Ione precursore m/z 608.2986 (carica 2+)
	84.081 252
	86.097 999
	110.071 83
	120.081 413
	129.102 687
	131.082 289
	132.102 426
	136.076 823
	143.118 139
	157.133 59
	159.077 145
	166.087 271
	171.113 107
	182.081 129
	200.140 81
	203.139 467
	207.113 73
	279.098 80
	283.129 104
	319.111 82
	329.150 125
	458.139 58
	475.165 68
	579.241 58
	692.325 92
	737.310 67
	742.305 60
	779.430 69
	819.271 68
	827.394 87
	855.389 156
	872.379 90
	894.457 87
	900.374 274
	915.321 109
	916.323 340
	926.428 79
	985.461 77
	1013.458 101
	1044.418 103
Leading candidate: SAYDGKDYIAL
Confidence in the match: 0.99
Error: +0.6 ppm; Share of listed intensity explained: 54%; Bond coverage: 7 of 10; Observed mass: 1214.583 Da; Order taken from the database: S1-A2, G5-D7
Marked peaks: [(132.102, "y1"), (203.139, "y2"), (779.430, "y7"), (894.457, "y8"), (159.077, "b2"), (737.310, "b7"), (900.374, "b8"), (1013.458, "b9"), (131.082, "a2"), (872.379, "a8"), (985.461, "a9"), (279.098, "YD internal"), (84.081, "immonium K-NH3"), (86.097, "immonium L/I"), (136.076, "immonium Y")]

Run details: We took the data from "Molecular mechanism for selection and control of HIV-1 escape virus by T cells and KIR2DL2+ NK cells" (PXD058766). Species listed for the study: Homo sapiens and Human immunodeficiency virus 1. The sample: strain: CD4.221-C*12:02; material: B lymphoblastoid cells; treatment: HIV-1 NL4-3 PolV472A infection; genotype: virus Pol V472A mutant; time: 3 days post infection; extract: HLA class I peptides (W6/32 immunoprecipitation); fraction: even fraction pool. Data were acquired on peptides that had not been treated with a protease. Measured on Q Exactive HF.